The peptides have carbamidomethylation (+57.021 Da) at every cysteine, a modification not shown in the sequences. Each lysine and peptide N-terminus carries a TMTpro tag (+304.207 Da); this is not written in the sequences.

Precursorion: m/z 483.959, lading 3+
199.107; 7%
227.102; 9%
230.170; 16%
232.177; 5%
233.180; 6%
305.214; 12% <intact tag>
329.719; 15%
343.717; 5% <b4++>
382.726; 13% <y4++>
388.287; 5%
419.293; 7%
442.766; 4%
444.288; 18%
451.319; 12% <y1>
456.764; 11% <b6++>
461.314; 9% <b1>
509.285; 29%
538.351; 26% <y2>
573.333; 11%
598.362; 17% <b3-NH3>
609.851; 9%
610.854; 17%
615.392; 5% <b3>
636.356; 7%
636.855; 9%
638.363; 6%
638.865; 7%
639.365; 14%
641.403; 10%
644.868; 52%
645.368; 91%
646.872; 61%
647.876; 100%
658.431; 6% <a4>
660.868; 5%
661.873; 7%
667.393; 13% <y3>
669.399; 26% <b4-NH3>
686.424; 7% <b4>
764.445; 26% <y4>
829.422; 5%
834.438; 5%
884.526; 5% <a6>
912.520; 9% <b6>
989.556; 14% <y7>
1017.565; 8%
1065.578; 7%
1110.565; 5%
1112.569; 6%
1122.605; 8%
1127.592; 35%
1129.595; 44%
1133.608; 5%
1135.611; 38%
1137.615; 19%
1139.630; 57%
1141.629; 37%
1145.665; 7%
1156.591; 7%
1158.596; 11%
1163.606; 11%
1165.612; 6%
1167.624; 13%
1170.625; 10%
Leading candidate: RPGAPESK - confident
Modified residues: only the fixed ones
Molecular formula: C51[13C]14H110N14[15N]4O18
Monoisotopic mass: 1448.8597 Da
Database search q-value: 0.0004
From protein: HLA class II histocompatibility antigen gamma chain (CD74, P04233)
Location: 36-43
Organism: Homo sapiens
Precursor neutral mass: 1448.855 Da

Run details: The sample material stems from Homo sapiens. Enzyme: trypsin. Mass spectrometer Orbitrap Exploris 480, fragmentation HCD.